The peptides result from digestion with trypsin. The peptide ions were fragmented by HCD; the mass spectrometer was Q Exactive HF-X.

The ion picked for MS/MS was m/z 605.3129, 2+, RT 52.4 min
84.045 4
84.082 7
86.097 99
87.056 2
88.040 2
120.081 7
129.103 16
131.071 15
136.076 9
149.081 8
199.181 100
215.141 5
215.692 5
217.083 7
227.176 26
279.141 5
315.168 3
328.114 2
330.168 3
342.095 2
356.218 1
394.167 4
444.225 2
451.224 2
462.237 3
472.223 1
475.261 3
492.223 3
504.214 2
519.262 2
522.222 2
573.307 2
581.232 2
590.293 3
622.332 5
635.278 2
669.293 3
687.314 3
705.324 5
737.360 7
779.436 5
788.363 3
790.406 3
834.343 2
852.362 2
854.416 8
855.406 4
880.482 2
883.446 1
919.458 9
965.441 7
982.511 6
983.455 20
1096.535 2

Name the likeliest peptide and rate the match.
LIEGKFQDM[+15.9949]L [firm, 99%]

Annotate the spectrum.
  199.181 a2
  86.097 immonium L/I
  227.176 b2
  983.455 y8
  919.458 y8-CH4SO
  854.416 y7
  120.081 immonium F
  84.082 immonium K-NH3
  965.441 y8-H2O
  215.141 y2-CH4SO
  279.141 y2
  394.167 y3
  84.045 immonium E-H2O
  669.293 y5
  492.223 y8++
  315.168 int. EGK
  790.406 y7-CH4SO
  462.237 int. EGKF
  330.168 y3-CH4SO
  1096.535 y9
  88.040 immonium D
  504.214 y4-H2O
  519.262 int. KFQD
  522.222 y4
  356.218 b3

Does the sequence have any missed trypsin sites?
1, namely after K5.

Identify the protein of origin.
Merozoite surface protein 1 (MSP1, Q8I0U8), residues 1597 to 1606.

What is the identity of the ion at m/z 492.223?
m/z 492.223: y8++, the last 8 residues (EGKFQDML), charge 2+.